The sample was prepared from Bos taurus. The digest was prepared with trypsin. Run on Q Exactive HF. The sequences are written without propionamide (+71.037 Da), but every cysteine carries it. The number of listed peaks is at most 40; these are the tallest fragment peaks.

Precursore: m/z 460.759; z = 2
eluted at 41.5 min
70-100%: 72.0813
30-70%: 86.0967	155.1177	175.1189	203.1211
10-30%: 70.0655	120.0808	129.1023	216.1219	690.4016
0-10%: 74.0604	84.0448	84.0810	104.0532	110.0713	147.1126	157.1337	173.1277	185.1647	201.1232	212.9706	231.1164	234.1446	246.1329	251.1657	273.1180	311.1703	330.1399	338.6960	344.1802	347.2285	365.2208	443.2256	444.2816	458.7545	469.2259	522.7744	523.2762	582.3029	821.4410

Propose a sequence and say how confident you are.
1) VMTEILSK [98%]

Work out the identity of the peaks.
mz,ion
147.1126,y1
234.1446,y2
347.2285,y3
690.4016,y6
821.4410,y7
231.1164,b2
129.1023,y1-18
203.1211,a2
173.1277,int LS-28
201.1232,int LS
344.1802,int TEI
72.0813,immonium V
74.0604,immonium T
84.0448,immonium E-18
84.0810,immonium K-17
86.0967,immonium L/I
104.0532,immonium M